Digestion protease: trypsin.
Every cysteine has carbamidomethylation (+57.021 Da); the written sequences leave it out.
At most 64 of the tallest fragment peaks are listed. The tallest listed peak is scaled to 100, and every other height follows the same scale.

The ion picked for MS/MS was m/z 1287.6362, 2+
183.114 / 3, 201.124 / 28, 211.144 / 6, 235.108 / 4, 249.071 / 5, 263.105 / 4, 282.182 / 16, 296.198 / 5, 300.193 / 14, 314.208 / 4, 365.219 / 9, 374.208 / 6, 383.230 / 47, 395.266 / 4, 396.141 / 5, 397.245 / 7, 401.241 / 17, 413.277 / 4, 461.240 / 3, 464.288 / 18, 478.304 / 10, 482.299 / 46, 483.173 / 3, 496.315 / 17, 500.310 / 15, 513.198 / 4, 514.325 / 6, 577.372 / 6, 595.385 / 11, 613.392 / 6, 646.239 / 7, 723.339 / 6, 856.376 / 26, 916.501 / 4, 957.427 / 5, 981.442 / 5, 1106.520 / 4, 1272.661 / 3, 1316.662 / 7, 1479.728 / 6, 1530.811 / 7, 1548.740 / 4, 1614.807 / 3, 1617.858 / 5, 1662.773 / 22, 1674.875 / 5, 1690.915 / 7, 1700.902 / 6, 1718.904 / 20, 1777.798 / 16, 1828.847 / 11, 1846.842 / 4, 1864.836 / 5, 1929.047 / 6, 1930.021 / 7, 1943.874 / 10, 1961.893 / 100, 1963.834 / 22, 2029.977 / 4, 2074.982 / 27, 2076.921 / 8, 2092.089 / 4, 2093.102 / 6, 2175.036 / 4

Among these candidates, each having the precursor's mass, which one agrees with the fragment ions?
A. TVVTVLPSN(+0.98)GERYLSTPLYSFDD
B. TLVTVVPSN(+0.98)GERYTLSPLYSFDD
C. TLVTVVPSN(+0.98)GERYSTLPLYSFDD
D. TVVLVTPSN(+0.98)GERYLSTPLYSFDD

The peptide is TVVTVLPSN(+0.98)GERYLSTPLYSFDD (A).

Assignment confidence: 0.99
Labelled peaks: y2 249.071, y3 396.141, y4 483.173, y5 646.239, y7 856.376, y8 957.427, y14 1662.773, y15 1777.798, y16 1864.836, y17 1961.893, y17++ 981.442, y18 2074.982, b2 201.124, b3 300.193, b4 401.241, b5 500.310, b6 613.392, b14 1530.811, b15 1617.858, b16 1718.904, b18 1929.047, b19 2092.089, y16-H2O 1846.842, y17-H2O 1943.874, b2-H2O 183.114, b3-H2O 282.182, b4-H2O 383.230, b5-H2O 482.299, b6-H2O 595.385, b16-H2O 1700.902, a16 1690.915, int(LP) 211.144, int(SF) 235.108, int(FD) 263.105, int(TVL-H2O) 296.198, int(TVL) 314.208, int(PLY) 374.208, int(VLPS) 397.245, int(VTVL) 413.277, int(PLYS) 461.240, int(YSFD) 513.198, int(PLYSFD) 723.339, b19 isotope 2093.102